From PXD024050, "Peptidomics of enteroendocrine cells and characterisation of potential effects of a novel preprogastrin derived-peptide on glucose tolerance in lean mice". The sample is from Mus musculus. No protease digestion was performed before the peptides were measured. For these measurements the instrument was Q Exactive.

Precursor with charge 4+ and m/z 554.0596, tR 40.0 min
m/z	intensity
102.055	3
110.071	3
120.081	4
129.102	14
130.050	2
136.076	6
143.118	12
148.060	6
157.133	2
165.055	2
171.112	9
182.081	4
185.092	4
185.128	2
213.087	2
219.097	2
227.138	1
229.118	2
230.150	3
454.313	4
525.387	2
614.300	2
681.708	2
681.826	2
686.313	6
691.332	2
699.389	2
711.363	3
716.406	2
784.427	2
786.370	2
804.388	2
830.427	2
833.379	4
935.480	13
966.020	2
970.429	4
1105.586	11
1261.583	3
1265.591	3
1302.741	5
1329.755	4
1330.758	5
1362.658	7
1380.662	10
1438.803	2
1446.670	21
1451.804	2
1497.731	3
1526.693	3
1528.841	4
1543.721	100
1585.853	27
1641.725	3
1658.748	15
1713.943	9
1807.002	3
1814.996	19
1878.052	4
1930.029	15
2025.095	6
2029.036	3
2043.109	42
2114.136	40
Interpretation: VALDTKGPEIRTGLIKGSGTAE (99%)
Calculated mass: 2212.2063 Da | Share of listed intensity explained: 43% | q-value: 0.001 | From protein: Pyruvate kinase PKM (Pkm, P52480) | Location: 110-131 | Protein's organism: Mus musculus | Neutral mass: 2212.209 Da | Order not shown by the fragments: P8-E9, I10-L14, I15-T20
Annotated peaks:
102.055	3	Imm-E
110.071	3	?
120.081	4	?
129.102	14	?
130.050	2	y1-H2O
136.076	6	?
143.118	12	a2
148.060	6	y1
157.133	2	internal-AL-CO
165.055	2	?
171.112	9	b2
182.081	4	?
185.092	4	?
185.128	2	internal-AL
213.087	2	?
219.097	2	y2
227.138	1	?
229.118	2	internal-LD
230.150	3	internal-TK
454.313	4	?
525.387	2	?
614.300	2	?
681.708	2	y20+++
681.826	2	?
686.313	6	?
691.332	2	?
699.389	2	?
711.363	3	?
716.406	2	?
784.427	2	y16-H2O++
786.370	2	?
804.388	2	?
830.427	2	?
833.379	4	?
935.480	13	?
966.020	2	?
970.429	4	?
1105.586	11	?
1261.583	3	?
1265.591	3	?
1302.741	5	y13
1329.755	4	?
1330.758	5	?
1362.658	7	?
1380.662	10	?
1438.803	2	?
1446.670	21	?
1451.804	2	b14
1497.731	3	?
1526.693	3	?
1528.841	4	y15
1543.721	100	?
1585.853	27	y16
1641.725	3	?
1658.748	15	?
1713.943	9	y17
1807.002	3	?
1814.996	19	y18
1878.052	4	?
1930.029	15	y19
2025.095	6	y20-H2O
2029.036	3	?
2043.109	42	y20
2114.136	40	y21